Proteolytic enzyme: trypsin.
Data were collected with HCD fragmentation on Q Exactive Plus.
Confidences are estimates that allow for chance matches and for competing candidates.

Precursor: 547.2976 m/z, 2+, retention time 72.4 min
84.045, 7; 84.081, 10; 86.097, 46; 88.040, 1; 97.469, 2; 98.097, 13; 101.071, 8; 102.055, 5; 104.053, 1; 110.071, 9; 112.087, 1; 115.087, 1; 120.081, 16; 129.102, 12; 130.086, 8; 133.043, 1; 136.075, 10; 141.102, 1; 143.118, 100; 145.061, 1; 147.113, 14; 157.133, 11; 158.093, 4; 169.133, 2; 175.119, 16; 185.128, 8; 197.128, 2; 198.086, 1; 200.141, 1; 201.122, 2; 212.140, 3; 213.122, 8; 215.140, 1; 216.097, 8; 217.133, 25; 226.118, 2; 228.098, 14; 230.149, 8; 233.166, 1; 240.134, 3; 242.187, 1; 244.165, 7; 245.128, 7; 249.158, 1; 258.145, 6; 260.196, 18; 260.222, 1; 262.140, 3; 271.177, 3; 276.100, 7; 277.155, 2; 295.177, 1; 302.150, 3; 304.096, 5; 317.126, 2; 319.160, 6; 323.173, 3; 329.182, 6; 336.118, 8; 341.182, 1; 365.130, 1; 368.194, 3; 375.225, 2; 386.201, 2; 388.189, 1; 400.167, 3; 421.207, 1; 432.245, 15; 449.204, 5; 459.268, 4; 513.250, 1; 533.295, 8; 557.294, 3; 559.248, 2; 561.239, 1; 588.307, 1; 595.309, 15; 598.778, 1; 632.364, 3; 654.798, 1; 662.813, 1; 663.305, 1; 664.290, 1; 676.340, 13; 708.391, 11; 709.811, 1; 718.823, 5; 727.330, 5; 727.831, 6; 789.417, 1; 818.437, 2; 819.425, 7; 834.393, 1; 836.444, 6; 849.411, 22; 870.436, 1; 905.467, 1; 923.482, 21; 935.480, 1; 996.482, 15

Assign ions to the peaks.
143.118 [a1] | 86.097 [immonium L/I] | 923.482 [y8] | 260.196 [y2] | 595.309 [y5] | 432.245 [y4] | 147.113 [y1] | 129.102 [y1-H2O] | 708.391 [y6] | 136.075 [immonium Y] | 84.081 [immonium K-NH3] | 336.118 [YGD internal] | 101.071 [immonium Q] | 216.097 [SQ internal] | 130.086 [y1-NH3] | 230.149 [a2] | 819.425 [y7-NH3] | 84.045 [immonium Q-NH3] | 329.182 [SQL internal] | 258.145 [b2] | 836.444 [y7] | 449.204 [LYGD internal] | 240.134 [b2-H2O] | 368.194 [b3-H2O] | 386.201 [b3] | 375.225 [y3] | 277.155 [LY internal] | 818.437 [y7-H2O] | 242.187 [y2-H2O] | 88.040 [immonium D] | 834.393 [b7] | 198.086 [SQ-H2O internal] | 905.467 [y8-H2O] | 249.158 [LY-CO internal]

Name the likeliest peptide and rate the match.
[+57.0215]-ISQLYGDLK (0.85)